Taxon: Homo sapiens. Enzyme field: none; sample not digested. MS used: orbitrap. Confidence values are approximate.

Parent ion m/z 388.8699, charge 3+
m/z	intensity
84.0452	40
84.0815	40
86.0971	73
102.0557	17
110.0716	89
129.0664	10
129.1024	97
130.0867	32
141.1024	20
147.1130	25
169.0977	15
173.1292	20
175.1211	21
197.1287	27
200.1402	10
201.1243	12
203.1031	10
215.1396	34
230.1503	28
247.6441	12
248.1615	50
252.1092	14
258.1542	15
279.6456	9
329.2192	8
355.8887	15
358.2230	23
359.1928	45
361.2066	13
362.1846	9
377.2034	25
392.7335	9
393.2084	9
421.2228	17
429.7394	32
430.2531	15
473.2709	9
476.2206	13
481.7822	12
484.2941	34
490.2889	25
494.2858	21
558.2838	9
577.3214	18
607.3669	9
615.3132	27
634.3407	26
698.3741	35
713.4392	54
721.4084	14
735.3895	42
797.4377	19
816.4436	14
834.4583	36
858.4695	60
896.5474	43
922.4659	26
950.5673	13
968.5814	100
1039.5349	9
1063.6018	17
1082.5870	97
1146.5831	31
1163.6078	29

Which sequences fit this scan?
EIHNIHVM[+15.9949]R
Conf.: very high

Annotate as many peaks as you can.
imm(H) = 110.0716, imm(L/I) = 86.0971, y7-CH4SO = 858.4695, imm(E-H2O) = 84.0452, a2 = 215.1396, y7 = 922.4659, y1 = 175.1211, y4-CH4SO = 494.2858, y3 = 421.2228, a1 = 102.0557, y2-CH4SO = 258.1542, y6-CH4SO = 721.4084, y6-CH4SO(2+) = 361.2066, b4-H2O = 476.2206, y4-CH4SO(2+) = 247.6441, y4 = 558.2838, y4(2+) = 279.6456, b3-H2O = 362.1846, y6(2+) = 393.2084, y5-CH4SO = 607.3669
Apparently also in the isolation window: TTKVTGSLETK, 3+, precursor 388.89. Ions: y1 = 147.1130, b2 = 203.1031, y2 = 248.1615, y3 = 377.2034, y4 = 490.2889, y5 = 577.3214, y6 = 634.3407, y7 = 735.3895, y8 = 834.4583, y10 = 1063.6018